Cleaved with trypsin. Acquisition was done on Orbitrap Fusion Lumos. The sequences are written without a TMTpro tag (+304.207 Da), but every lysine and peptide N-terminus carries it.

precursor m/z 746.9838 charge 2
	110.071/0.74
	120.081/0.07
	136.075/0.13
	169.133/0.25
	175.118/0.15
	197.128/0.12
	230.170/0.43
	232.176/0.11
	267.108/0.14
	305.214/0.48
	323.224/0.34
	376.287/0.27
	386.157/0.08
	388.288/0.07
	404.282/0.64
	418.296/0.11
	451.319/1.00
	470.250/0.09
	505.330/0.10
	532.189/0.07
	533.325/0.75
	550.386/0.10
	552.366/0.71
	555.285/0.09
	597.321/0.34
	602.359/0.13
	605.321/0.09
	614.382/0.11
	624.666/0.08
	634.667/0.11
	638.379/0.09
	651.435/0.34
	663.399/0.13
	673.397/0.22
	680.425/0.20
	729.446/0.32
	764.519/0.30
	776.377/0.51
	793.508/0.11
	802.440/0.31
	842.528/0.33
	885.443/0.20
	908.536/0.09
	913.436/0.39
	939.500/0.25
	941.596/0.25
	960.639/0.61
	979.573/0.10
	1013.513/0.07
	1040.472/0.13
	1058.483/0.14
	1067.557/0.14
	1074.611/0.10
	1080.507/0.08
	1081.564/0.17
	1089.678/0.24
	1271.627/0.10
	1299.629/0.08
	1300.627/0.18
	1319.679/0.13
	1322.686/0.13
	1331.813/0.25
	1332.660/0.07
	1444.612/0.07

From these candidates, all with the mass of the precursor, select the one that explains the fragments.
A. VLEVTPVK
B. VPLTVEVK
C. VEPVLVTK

C fits best.

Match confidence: secure
Peak identities: 305.21 is cleaved tag, 376.29 is a1, 404.28 is b1, 451.32 is y1, 505.33 is a2, 533.33 is b2, 552.37 is y2, 651.44 is y3, 729.45 is b4, 764.52 is y4, 842.53 is b5, 941.60 is b6, 960.64 is y6, 1089.68 is y7